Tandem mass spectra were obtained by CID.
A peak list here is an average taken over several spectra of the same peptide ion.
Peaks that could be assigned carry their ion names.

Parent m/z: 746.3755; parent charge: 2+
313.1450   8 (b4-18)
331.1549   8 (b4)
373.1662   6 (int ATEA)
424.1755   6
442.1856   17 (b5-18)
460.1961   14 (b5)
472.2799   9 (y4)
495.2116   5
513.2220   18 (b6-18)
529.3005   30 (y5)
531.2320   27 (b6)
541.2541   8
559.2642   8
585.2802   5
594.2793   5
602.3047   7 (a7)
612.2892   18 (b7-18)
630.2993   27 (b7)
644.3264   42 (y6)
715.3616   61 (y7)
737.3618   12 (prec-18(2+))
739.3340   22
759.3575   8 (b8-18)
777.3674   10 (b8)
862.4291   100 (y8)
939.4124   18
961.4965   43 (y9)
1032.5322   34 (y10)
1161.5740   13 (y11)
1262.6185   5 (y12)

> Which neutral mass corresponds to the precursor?
1490.736 Da, i.e. (m/z − 1.00728) × 2.

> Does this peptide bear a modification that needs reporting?
Yes, report deamidation on N10.

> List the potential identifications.
ASATEAVFAN[+0.9840]GPSLR
Confidence: 0.99
Lower-ranked matches: none